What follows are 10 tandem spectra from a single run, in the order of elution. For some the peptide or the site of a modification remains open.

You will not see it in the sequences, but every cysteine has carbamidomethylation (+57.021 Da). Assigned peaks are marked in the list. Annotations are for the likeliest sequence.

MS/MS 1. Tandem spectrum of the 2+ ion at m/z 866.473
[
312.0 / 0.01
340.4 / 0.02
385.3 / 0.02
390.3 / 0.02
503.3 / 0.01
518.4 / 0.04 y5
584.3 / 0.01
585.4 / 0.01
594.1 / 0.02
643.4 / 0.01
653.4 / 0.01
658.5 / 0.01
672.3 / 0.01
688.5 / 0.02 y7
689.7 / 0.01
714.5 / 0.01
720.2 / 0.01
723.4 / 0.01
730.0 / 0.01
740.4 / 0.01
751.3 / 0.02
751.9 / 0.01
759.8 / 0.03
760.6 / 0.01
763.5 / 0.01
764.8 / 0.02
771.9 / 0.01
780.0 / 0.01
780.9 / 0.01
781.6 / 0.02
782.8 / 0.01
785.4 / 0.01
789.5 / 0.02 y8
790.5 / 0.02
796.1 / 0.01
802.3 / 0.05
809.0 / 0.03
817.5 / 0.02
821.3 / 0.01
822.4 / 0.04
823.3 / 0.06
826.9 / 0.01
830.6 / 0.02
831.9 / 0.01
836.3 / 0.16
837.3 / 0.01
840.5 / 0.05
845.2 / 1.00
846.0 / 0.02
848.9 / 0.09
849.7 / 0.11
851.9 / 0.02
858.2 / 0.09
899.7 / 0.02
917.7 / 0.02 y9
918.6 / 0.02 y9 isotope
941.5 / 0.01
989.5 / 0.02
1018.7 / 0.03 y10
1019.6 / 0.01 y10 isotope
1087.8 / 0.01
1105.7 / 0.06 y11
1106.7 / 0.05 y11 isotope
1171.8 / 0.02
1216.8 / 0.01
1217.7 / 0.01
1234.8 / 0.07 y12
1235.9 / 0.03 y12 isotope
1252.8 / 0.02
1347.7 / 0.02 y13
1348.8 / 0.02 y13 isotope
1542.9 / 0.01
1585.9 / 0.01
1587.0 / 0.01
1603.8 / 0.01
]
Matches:
#1 [Carbamyl]-VNKLESTQTAVRGSAK - long shot, 25%
#2 VNK[Carbamyl]LESTQTAVRGSAK - long shot, 10%
#3 something else - likely, 65%

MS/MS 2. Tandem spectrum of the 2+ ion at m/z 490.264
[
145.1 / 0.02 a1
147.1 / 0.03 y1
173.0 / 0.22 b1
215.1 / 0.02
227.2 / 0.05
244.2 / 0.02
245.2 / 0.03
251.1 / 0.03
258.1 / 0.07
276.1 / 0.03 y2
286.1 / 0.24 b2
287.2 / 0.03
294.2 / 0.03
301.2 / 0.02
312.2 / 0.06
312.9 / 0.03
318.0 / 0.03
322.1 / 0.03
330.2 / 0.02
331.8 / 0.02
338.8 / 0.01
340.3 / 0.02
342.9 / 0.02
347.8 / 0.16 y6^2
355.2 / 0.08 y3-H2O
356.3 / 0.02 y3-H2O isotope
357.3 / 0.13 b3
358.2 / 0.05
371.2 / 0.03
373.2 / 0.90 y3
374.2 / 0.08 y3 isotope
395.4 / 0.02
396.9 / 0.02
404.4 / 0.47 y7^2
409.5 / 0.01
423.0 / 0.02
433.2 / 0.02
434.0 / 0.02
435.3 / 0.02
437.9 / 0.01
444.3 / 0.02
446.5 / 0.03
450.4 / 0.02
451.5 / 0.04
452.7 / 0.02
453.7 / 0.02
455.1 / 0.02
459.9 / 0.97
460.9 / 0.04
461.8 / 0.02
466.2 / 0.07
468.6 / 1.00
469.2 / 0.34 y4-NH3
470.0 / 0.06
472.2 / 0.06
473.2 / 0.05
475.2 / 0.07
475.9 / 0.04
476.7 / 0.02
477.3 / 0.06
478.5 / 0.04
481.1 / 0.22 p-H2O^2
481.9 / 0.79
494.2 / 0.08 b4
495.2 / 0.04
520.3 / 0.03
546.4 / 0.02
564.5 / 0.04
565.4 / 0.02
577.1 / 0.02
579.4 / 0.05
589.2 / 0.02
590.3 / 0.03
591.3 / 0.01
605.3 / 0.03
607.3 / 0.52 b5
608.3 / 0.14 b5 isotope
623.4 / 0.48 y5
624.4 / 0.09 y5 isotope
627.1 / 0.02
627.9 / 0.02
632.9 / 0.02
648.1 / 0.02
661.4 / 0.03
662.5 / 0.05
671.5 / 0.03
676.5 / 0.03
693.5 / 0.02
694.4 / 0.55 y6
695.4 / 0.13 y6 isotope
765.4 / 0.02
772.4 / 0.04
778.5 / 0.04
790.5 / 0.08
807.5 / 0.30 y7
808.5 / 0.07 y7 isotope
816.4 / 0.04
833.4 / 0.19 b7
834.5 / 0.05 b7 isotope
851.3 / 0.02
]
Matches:
#1 [Carbamyl]-EIAHIPEK - very likely, 90%

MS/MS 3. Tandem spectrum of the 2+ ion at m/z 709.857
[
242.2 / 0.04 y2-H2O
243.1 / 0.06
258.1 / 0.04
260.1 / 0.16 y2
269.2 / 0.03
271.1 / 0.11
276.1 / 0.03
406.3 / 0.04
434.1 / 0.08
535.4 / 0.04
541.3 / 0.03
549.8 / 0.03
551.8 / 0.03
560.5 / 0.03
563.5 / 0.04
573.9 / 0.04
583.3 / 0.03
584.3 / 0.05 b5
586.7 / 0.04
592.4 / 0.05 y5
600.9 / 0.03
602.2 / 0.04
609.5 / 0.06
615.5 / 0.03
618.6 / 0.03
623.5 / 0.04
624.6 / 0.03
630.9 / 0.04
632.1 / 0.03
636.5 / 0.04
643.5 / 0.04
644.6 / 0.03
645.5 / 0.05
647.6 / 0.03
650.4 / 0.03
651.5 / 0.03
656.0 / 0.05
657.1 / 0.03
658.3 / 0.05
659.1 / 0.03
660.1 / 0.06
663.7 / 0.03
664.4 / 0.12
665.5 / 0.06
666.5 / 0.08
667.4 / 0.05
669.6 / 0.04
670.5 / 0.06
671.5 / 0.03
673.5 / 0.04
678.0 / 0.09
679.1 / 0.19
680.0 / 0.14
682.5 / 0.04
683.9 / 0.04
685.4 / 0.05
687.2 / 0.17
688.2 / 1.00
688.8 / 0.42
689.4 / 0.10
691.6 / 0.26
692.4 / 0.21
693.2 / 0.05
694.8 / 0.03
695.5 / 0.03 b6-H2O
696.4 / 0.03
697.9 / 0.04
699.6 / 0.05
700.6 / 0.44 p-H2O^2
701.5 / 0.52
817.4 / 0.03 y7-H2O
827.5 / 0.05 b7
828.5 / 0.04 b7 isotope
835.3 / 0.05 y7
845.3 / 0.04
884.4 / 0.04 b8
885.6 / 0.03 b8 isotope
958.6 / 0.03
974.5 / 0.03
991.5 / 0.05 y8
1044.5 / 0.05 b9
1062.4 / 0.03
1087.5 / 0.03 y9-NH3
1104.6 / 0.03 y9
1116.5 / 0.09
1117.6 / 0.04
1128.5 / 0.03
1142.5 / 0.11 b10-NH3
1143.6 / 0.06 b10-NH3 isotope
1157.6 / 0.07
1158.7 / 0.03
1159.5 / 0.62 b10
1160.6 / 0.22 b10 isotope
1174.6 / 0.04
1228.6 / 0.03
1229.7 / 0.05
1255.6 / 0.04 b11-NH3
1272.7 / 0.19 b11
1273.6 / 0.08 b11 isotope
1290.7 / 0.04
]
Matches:
#1 [Carbamyl]-GTILRENGCDLK - very likely, 85%
#2 something else - long shot, 15%

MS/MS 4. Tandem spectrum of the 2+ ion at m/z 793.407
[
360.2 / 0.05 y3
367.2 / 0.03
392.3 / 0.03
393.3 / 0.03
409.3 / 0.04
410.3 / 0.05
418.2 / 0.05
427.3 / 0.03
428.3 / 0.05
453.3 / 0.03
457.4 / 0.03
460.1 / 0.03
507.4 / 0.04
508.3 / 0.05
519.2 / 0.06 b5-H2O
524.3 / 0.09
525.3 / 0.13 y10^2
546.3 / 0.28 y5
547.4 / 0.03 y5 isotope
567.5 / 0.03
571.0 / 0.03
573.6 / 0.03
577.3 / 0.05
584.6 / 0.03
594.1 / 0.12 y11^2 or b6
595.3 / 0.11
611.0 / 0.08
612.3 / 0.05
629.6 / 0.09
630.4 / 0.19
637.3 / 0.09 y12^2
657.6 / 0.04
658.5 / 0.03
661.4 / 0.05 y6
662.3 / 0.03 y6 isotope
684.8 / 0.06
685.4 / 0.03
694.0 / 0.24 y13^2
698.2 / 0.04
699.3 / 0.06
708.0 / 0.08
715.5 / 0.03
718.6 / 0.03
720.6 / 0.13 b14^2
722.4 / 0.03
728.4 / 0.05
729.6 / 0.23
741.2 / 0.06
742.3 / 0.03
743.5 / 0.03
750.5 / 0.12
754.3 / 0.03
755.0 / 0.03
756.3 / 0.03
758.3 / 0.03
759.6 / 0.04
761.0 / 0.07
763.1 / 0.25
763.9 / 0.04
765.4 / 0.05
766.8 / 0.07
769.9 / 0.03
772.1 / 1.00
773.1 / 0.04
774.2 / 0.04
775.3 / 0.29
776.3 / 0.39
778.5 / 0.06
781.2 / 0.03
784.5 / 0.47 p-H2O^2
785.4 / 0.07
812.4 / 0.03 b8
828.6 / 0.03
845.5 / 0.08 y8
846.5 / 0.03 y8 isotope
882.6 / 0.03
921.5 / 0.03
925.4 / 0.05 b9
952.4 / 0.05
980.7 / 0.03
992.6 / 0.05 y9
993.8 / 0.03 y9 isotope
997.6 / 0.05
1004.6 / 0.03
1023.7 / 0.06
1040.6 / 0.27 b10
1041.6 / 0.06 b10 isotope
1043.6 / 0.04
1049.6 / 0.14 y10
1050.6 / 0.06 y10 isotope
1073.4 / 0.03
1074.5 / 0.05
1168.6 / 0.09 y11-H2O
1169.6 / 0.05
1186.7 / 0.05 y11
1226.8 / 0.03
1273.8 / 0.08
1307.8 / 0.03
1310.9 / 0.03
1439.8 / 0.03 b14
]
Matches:
#1 [Carbamyl]-GVLSHGFALDGEGRK - very likely, 85%
#2 something else - long shot, 15%

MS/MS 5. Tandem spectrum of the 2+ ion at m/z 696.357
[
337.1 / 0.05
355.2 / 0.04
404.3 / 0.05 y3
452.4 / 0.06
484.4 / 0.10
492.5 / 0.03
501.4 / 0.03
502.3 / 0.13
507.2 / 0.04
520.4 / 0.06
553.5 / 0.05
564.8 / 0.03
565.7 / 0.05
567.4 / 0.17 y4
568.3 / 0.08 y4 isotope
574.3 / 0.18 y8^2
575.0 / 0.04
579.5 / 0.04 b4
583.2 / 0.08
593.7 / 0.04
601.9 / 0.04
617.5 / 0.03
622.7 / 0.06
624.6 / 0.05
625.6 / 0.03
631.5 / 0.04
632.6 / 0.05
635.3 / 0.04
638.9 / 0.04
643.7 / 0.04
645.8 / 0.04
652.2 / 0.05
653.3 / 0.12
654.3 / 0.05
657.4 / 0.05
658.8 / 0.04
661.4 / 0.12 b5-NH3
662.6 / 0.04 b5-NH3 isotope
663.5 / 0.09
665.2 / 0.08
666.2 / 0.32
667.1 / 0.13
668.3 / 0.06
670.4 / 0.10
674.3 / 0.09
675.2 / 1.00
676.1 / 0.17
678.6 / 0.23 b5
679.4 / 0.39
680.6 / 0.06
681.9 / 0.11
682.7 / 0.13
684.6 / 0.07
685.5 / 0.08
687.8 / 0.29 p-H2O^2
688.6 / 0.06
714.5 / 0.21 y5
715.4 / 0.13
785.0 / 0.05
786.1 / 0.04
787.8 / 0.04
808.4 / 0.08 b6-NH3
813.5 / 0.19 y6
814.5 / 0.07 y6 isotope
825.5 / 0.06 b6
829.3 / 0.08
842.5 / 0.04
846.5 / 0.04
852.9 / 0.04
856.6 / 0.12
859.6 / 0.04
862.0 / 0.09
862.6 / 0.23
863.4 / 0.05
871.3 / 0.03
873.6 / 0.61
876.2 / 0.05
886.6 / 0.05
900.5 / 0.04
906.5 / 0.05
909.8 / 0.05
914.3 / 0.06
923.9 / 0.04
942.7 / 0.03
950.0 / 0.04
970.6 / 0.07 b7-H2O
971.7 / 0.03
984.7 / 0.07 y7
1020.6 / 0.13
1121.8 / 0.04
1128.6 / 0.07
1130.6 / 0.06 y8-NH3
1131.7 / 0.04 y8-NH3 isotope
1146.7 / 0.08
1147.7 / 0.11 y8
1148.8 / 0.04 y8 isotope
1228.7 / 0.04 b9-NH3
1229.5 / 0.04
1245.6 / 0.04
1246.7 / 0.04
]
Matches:
#1 MIYK[Carbamyl]VFYQEK - very likely, 90%

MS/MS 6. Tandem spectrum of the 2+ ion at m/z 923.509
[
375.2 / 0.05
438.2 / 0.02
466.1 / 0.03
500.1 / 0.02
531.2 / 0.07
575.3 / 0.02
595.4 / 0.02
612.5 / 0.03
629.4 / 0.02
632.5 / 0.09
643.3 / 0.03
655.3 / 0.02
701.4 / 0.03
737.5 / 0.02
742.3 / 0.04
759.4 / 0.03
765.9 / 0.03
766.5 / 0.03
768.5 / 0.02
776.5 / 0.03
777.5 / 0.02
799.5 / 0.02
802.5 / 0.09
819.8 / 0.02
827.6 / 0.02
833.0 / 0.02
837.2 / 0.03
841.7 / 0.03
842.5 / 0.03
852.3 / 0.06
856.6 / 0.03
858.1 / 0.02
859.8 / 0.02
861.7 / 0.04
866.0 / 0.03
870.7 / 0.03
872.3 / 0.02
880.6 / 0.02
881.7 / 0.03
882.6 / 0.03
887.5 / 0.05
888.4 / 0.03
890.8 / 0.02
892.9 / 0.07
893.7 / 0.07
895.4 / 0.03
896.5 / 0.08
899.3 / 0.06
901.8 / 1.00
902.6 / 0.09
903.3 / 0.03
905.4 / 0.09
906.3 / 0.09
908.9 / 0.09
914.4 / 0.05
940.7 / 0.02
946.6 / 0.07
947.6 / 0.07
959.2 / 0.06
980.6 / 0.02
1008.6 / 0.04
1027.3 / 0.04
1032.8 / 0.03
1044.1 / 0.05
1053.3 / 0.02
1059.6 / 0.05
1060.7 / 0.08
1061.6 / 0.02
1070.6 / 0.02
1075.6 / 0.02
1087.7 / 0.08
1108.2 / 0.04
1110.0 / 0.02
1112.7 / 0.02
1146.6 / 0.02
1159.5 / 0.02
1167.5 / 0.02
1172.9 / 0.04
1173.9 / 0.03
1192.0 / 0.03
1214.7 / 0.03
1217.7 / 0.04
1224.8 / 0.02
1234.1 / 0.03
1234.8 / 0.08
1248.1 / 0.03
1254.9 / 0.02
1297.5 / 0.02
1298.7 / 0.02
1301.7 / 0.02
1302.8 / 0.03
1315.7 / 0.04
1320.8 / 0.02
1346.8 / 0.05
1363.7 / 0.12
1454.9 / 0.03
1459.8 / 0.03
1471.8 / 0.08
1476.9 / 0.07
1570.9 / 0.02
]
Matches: unknown

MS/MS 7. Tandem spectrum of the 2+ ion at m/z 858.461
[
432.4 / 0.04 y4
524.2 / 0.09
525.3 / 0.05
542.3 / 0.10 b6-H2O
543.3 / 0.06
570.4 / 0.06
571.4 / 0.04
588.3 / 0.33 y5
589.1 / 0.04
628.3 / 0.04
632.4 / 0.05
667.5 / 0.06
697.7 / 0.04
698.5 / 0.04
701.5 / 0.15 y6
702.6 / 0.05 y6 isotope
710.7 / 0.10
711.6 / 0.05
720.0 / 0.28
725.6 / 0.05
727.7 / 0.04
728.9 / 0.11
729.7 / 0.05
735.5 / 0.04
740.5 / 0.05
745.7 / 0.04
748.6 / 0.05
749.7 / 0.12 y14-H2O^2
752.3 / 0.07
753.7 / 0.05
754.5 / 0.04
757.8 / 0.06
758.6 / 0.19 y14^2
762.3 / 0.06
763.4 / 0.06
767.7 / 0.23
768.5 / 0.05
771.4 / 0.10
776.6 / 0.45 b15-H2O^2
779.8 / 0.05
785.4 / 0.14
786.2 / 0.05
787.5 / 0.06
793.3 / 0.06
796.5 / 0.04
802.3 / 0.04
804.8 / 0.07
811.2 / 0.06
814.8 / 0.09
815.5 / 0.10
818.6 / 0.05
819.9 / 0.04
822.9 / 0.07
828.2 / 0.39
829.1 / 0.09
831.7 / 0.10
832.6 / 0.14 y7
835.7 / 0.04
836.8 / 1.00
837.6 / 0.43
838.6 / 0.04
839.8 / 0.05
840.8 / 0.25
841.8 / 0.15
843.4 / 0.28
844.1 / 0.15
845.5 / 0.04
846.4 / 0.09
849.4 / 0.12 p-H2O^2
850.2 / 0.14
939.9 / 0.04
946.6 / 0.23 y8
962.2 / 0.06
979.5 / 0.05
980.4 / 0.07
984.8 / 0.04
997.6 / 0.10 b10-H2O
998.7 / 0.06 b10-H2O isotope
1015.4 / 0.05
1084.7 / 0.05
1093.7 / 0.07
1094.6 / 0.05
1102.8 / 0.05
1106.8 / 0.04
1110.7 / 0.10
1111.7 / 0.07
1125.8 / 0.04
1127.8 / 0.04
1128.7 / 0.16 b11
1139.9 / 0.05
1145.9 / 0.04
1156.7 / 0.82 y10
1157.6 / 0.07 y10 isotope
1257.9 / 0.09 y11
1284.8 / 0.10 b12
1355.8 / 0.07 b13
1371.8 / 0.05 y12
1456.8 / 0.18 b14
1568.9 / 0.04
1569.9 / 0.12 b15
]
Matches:
#1 SLGSNTPINMIRATLQ - near certain, 99%

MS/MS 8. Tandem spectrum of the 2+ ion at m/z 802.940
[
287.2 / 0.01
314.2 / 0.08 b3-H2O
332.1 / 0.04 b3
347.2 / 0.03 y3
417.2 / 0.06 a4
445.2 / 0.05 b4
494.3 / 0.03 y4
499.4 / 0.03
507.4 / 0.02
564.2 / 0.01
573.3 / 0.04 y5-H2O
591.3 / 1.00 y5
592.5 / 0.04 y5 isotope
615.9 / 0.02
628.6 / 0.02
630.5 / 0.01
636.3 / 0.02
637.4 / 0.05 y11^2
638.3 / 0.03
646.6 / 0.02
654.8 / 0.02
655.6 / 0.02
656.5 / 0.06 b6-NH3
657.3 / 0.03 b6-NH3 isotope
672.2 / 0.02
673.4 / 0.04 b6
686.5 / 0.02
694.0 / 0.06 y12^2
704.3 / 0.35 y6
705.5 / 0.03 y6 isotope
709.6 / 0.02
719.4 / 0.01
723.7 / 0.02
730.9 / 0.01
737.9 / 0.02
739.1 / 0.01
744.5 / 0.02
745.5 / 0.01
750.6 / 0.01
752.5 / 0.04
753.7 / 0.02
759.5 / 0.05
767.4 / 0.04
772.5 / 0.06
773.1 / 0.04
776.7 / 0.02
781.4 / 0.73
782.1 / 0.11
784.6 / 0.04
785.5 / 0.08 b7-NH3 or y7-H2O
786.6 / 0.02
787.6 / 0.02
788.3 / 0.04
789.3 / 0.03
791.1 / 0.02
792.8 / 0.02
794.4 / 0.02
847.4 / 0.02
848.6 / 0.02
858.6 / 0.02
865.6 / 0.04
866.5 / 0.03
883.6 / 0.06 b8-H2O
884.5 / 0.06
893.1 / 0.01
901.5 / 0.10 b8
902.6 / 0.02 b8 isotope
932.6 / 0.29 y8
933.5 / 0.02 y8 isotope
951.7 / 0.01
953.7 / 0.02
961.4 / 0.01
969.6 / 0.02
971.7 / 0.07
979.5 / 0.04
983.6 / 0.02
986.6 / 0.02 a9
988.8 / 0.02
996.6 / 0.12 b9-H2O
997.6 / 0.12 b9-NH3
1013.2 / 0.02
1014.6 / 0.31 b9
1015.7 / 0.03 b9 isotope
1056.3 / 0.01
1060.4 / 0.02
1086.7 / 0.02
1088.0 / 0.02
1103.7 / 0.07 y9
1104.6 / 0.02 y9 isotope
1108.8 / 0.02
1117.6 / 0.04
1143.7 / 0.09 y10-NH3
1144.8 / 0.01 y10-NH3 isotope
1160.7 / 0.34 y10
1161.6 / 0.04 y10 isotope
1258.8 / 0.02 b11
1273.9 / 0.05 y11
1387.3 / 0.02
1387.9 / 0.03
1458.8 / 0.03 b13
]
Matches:
#1 MSLIGK[Carbamyl]EVLPFEAK - very likely, 90%

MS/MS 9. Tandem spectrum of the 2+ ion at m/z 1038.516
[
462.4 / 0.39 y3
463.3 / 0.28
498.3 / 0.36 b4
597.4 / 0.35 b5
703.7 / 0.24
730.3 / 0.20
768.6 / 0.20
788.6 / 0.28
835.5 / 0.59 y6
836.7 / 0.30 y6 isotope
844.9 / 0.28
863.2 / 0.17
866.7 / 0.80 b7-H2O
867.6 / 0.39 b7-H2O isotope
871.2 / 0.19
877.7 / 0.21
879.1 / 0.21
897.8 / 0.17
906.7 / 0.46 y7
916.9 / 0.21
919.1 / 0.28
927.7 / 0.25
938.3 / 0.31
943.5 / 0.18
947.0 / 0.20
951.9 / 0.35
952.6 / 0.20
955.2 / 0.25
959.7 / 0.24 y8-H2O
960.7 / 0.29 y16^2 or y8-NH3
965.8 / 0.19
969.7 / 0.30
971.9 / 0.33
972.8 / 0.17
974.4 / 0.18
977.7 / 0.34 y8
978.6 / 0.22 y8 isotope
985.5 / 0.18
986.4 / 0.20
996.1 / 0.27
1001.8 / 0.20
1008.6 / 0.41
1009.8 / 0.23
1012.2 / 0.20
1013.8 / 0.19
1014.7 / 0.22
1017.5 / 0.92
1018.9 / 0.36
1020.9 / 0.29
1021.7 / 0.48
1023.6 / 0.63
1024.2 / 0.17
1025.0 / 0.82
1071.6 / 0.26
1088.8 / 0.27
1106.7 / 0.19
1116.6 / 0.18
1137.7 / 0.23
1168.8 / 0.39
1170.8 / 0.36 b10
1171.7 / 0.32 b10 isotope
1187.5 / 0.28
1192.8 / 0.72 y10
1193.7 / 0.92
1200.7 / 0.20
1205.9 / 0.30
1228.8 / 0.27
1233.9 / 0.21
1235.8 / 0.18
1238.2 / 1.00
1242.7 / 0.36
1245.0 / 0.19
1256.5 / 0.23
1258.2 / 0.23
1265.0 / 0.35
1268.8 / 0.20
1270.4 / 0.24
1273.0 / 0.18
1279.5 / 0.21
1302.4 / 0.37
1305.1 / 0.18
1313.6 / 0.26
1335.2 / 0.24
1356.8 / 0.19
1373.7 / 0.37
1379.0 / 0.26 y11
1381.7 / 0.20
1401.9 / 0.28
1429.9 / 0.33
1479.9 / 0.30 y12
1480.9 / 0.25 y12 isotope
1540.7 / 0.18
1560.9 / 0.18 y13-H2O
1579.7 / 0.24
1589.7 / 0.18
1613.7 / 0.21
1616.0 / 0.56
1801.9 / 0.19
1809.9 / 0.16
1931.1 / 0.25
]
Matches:
#1 [Carbamyl]-INQVVTWSQAAMEIWEK - very likely, 85%
#2 something else - long shot, 15%

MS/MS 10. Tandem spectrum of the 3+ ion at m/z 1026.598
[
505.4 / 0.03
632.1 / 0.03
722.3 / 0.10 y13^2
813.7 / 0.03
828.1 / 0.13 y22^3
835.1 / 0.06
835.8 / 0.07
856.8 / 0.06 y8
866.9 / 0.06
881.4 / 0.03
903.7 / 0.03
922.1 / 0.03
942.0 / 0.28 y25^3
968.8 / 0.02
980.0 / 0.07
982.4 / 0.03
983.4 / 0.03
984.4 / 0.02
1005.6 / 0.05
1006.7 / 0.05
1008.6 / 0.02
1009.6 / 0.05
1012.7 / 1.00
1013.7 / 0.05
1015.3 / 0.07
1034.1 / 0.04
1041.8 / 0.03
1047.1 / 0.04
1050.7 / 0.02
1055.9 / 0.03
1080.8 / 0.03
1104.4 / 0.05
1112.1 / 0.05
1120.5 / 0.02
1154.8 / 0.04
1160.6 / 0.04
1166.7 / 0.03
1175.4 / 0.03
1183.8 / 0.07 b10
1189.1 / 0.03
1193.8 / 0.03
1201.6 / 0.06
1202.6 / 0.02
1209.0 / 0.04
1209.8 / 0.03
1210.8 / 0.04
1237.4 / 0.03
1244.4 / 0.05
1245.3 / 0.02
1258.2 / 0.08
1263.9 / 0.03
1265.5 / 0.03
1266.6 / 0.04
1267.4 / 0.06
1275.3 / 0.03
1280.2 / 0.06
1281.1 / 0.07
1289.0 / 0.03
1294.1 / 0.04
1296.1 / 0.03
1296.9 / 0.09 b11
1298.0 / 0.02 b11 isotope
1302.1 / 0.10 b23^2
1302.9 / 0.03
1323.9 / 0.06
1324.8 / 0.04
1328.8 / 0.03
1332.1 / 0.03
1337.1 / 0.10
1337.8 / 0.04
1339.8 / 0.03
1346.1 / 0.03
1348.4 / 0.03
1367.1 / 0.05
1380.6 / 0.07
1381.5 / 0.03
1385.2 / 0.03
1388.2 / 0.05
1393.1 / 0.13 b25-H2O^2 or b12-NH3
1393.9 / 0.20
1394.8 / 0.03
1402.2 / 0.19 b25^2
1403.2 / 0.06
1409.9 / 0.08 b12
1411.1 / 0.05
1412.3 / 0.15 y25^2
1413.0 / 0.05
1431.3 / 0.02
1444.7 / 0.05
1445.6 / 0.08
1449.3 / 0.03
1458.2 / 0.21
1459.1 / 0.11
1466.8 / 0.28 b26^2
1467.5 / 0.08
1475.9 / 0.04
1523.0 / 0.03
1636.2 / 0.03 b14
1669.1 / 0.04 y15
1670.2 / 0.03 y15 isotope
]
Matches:
#1 [Carbamyl]-VLPEDLLRFGLIPEFIGRLPVIASLEK - likely, 80%
#2 something else - long shot, 20%

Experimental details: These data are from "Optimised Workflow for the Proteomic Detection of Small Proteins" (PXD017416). Species: Bacillus subtilis subsp. subtilis str. 168. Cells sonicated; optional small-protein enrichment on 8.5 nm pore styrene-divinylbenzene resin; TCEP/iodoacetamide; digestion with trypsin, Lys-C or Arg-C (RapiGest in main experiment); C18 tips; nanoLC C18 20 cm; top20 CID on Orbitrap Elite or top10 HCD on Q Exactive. Experimental condition: strain: 168 trp+; material: cells; extract: Lys-C digest; method: LTQ Orbitrap Elite, CID. The peptides result from digestion with trypsin. Fragment ions were generated by CID. Fragment masses are of low resolution, good to about 0.5 m/z.